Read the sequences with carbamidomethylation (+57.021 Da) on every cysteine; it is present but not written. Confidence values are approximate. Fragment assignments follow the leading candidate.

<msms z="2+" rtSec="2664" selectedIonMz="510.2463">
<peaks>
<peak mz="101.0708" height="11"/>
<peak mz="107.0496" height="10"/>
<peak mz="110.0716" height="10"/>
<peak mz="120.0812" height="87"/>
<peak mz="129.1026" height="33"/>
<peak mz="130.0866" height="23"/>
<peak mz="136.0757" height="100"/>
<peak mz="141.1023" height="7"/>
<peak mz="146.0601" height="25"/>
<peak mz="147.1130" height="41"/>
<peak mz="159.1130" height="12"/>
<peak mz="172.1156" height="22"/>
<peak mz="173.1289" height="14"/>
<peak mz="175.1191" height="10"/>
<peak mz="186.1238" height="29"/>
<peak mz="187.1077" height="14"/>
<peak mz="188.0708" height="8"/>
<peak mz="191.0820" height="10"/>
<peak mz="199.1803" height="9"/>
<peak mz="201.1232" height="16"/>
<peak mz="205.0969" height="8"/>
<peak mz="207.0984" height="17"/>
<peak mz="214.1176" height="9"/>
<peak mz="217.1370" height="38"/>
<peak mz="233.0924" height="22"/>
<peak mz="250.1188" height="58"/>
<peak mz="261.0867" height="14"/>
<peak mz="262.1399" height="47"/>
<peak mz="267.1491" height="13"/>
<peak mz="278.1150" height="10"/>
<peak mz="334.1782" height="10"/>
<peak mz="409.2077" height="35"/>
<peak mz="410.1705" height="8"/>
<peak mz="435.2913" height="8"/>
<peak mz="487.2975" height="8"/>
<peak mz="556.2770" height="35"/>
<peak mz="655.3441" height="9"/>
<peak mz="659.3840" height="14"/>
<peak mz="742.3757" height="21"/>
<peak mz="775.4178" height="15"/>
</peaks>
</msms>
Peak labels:
120.08,immonium F
129.10,y1-H2O
130.09,y1-NH3
136.08,immonium Y
147.11,y1
159.11,int SV-CO
187.11,int SV
250.12,a2
261.09,b2-NH3
262.14,y2
278.12,b2
334.18,int SVF
409.21,y3
410.17,int FFD
556.28,y4
655.34,y5
742.38,y6
Proposed peptide: NYSVFFDK, probability 0.99
Chemical formula: C49H66N10O14
Calculated monoisotopic mass: 1018.4760 Da
Share of listed intensity explained: 63%
Bond coverage: 6 of 7
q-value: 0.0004
Protein match: Lipoprotein (TPE_0843, S6A875)
Stretches of unproven order: N1-Y2

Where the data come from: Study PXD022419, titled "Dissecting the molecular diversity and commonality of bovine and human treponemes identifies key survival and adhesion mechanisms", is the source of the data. Sample details: organism: Treponema pedis; material: cell pellet. Digestion protease: trypsin. The measurements were made on Q Exactive.